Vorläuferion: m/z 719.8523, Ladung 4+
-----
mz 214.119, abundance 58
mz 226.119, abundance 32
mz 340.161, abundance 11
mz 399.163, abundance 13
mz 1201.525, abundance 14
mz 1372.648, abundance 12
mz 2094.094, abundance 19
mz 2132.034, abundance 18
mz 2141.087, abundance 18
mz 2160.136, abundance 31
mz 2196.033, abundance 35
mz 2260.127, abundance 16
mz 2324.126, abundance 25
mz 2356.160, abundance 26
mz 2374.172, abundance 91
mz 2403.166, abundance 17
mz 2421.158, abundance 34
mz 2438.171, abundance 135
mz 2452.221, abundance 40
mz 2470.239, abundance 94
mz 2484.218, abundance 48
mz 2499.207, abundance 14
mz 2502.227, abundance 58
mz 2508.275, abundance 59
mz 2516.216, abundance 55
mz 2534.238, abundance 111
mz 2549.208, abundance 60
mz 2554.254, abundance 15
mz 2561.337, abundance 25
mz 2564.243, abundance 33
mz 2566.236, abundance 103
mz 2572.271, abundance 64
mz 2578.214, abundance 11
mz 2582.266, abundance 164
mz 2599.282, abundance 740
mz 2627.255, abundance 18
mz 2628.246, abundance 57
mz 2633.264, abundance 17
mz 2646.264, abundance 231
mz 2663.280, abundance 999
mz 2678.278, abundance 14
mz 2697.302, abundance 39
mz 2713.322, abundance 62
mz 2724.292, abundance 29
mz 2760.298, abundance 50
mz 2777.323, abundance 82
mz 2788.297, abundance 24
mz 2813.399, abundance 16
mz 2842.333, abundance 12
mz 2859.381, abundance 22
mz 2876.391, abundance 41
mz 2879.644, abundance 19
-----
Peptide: VNPQNKAARLQISM(+15.99)C(+57.02)QKKAKEHNE plus a calcium ion in place of two protons (+37.947 Da), site not determined (confidence 0.40)
Observed mass: 2875.380 Da
Interpreted peaks: b2 (214.119); int(PQ) (226.119); int(NPQ) (340.161); y3 (399.163); b18-18 (2094.094); y18-64 (2132.034); y18 (2196.033); y19-64 (2260.127); y19 (2324.126); y20-64 (2374.172); y20-17 (2421.158); y20 (2438.171); y21-64 (2502.227); y21-17 (2549.208); y21 (2566.236); y22-64 (2599.282); y22-17 (2646.264); y22 (2663.280); y23-64 (2713.322); y23-17 (2760.298); y23 (2777.323); prec (2876.391)

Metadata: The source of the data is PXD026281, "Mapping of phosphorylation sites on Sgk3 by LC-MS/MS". Material from Homo sapiens was analysed. Digestion protease: Glu-C. Instrument = Q Exactive. Peaks come from MaxQuant's processed lists, in which most multiply charged fragments are given as 1+.